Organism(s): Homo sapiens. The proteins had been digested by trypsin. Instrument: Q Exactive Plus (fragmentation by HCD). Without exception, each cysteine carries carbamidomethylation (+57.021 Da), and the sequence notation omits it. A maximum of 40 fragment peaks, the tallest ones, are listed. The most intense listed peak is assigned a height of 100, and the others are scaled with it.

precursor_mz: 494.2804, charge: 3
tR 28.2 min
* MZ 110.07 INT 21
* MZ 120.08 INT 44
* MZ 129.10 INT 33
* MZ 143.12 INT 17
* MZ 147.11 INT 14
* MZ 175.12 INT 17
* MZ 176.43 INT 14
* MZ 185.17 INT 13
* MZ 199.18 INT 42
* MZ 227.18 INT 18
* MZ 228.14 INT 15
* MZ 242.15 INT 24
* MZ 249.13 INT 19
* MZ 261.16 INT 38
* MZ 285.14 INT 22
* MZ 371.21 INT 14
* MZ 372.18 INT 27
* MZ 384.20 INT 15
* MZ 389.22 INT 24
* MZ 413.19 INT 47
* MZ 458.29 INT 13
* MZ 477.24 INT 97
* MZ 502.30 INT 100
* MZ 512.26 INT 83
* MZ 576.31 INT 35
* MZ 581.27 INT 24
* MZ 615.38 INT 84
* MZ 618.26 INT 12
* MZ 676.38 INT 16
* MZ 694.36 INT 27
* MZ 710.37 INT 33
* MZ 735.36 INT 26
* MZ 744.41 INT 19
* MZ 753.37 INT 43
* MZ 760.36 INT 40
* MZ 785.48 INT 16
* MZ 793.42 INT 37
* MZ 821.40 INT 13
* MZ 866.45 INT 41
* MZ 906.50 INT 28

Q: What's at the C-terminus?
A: The residue is lysine (K).

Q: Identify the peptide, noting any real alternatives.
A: FHQVPSGIILQNK
Posterior probability: 99%

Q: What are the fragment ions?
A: imm H (110.07); imm F (120.08); y1-18 (129.10); y1 (147.11); internal-II-28 (199.18); internal-II (227.18); internal-QV (228.14); internal-LQ (242.15); y2 (261.16); b2 (285.14); y3-17 (372.18); y3 (389.22); b3 (413.19); y4 (502.30); b4 (512.26); y5 (615.38); b7-18 (735.36); b7 (753.37); y7 (785.48); b8 (866.45)

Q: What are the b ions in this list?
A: b2, b3, b4, b7 and b8.

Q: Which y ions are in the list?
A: y1, y2, y3, y4, y5 and y7.